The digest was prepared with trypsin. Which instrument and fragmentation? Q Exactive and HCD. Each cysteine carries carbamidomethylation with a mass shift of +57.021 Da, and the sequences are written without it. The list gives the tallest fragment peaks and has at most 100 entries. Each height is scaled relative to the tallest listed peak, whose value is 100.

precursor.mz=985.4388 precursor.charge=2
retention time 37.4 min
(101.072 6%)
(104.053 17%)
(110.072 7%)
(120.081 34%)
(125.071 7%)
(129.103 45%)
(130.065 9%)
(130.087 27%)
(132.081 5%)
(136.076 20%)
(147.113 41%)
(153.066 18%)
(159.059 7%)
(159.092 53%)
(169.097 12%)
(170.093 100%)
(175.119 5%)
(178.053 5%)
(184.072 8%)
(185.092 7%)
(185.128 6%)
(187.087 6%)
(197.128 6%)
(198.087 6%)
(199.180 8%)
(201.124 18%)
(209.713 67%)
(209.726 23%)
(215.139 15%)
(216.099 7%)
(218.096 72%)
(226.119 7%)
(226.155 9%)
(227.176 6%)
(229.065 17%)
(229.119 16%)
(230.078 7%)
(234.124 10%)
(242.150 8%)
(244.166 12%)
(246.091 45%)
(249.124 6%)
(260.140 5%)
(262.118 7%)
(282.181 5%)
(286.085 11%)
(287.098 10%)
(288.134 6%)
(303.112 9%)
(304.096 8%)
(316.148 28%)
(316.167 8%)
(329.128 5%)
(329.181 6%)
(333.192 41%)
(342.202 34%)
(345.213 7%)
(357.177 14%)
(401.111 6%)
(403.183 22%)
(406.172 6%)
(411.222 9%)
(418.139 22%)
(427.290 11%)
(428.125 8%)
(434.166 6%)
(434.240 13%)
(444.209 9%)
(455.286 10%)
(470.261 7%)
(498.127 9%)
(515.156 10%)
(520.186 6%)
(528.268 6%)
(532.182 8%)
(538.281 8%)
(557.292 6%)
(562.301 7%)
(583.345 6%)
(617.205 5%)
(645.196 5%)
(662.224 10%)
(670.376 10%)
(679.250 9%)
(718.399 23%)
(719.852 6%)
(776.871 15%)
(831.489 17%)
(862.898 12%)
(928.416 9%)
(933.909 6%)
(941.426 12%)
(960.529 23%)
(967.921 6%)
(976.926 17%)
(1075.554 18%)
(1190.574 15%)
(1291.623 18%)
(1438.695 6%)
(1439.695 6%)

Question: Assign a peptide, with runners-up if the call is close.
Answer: NMGDNFTDDEIRQTWK, 99%

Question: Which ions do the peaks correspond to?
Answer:
ion	m/z
imm. Q	101.072
imm. M	104.053
imm. F	120.081
y1-H2O	129.103
y1-NH3	130.087
y1	147.113
imm. W	159.092
a2	218.096
b2-NH3	229.065
internal-DN	230.078
internal-NF-CO	234.124
b2	246.091
internal-FT	249.124
internal-TW-CO	260.140
internal-NF	262.118
b3-NH3	286.085
internal-GDN	287.098
internal-TW	288.134
b3	303.112
internal-MGD	304.096
y2-NH3	316.167
y2	333.192
b4-NH3	401.111
b4	418.139
internal-GDNF	434.166
y3	434.240
b5-NH3	515.156
b5	532.182
y8++	538.281
y4	562.301
b6-NH3	662.224
b6	679.250
y5	718.399
y11++	719.852
y12++	776.871
y6	831.489
y14++	862.898
y15++	928.416
y7	960.529
p-NH3++	976.926
y8	1075.554
y9	1190.574
y10	1291.623
y11	1438.695
y11 M+1	1439.695

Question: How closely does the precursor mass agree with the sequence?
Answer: The mass error is -0.3 ppm, as the calculated m/z is 985.4391.